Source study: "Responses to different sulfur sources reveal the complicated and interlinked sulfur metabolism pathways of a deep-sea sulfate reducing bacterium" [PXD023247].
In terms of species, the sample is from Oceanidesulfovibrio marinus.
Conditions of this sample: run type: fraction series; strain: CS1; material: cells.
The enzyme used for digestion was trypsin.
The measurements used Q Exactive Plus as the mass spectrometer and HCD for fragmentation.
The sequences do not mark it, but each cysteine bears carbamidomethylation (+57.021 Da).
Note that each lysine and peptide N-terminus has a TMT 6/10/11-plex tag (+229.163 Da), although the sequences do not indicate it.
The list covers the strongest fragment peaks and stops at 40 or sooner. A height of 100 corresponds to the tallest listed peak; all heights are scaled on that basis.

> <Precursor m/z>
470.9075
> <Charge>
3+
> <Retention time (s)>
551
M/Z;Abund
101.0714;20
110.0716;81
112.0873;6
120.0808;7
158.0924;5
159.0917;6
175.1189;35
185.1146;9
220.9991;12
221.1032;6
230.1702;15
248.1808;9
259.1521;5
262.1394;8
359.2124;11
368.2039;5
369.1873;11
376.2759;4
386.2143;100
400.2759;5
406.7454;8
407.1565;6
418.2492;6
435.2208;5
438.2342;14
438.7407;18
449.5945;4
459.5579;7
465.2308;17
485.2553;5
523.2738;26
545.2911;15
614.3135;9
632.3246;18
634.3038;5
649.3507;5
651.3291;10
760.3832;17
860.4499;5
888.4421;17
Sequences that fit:
1. EWSQQHPNR [high, 99%]
Monoisotopic mass: 1409.7003 Da | Error: +0.3 ppm | Share of listed intensity explained: 76% | Backbone bonds with an ion: 7 of 8 | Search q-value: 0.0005 | Precursor neutral mass: 1409.701 Da
Peak annotations: 101.0714 is Imm-Q, 110.0716 is Imm-H, 112.0873 is Imm-R-NH3, 158.0924 is y1-NH3, 159.0917 is Imm-W, 175.1189 is y1, 230.1702 is whole tag, 262.1394 is y4^2, 359.2124 is b1, 368.2039 is y3-H2O, 369.1873 is y3-NH3, 386.2143 is y3, 465.2308 is precursor-NH3^3, 523.2738 is y4, 545.2911 is b2, 614.3135 is b3-H2O, 632.3246 is b3, 634.3038 is y5-NH3, 651.3291 is y5, 760.3832 is b4, 860.4499 is a5, 888.4421 is b5